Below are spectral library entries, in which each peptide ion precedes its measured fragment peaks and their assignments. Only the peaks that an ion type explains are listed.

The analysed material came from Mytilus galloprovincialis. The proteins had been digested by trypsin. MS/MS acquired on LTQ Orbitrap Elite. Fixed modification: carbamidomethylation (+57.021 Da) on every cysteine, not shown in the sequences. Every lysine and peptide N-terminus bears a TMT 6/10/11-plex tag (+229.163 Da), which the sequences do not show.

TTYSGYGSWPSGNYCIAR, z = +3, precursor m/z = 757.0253
  (133.043 6) (immonium C(cam))
  (136.076 68) (immonium Y)
  (158.092 6) (y1-NH3)
  (159.091 100) (immonium W)
  (175.119 13) (y1)
  (230.170 69) (whole tag)
  (331.218 10) (b1)
  (356.156 6) (int. PSGN)
  (432.266 10) (b2)
  (595.329 14) (b3)
  (654.368 6) (a4)
  (682.359 14) (b4)
  (739.380 37) (b5)
  (853.398 12) (y7)
  (874.453 11) (a6)
  (902.440 9) (b6)
  (923.406 8) (y8-NH3)
  (940.431 35) (y8)
  (959.471 36) (b7)
  (1018.503 19) (a8)
  (1028.486 15) (b8-H2O)
  (1037.481 96) (y9)
  (1046.495 12) (b8)
Probability: 0.99

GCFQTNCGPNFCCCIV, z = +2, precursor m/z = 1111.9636
  (120.081 20) (immonium F)
  (133.043 23) (immonium C(cam))
  (230.170 20) (whole tag)
  (269.125 7) (int. GPN)
  (287.191 12) (b1)
  (359.172 19) (int. PNF)
  (416.195 8) (int. GPNF)
  (419.229 16) (a2)
  (447.222 42) (b2)
  (481.099 10) (int. CCC)
  (566.296 38) (a3)
  (594.291 33) (b3)
  (694.357 46) (a4)
  (722.350 100) (b4)
  (795.405 17) (a5)
  (823.397 55) (b5)
  (909.448 9) (a6)
  (937.442 69) (b6)
  (1069.479 60) (a7)
  (1080.444 13) (b7-NH3)
  (1097.471 33) (b7)
  (1137.460 10) (b8-NH3)
  (1154.492 60) (b8)
Probability: 0.99

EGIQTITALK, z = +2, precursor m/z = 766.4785
  (230.170 100) (whole tag)
  (331.218 14) (a1)
  (359.213 29) (b1)
  (376.276 30) (y1)
  (416.235 35) (b2)
  (489.361 14) (y2)
  (501.324 26) (a3)
  (529.319 23) (b3)
  (560.396 14) (y3)
  (657.377 35) (b4)
  (661.446 25) (y4)
  (730.434 19) (a5)
  (740.417 13) (b5-H2O)
  (758.421 35) (b5)
  (774.530 12) (y5)
  (843.513 12) (a6)
  (871.503 18) (b6)
  (954.546 14) (b7-H2O)
  (972.552 27) (b7)
  (1003.635 10) (y7)
  (1043.590 15) (b8)
Probability: 0.99

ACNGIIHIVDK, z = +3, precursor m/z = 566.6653
  (110.071 100) (immonium H)
  (230.170 53) (whole tag)
  (301.206 7) (b1)
  (376.277 44) (y1)
  (461.239 6) (b2)
  (491.302 25) (y2)
  (575.278 10) (b3)
  (590.371 36) (y3)
  (604.308 5) (a4)
  (632.302 81) (b4)
  (703.456 21) (y4)
  (717.393 28) (a5)
  (745.387 60) (b5)
  (840.515 6) (y5)
  (858.469 38) (b6)
Probability: 0.99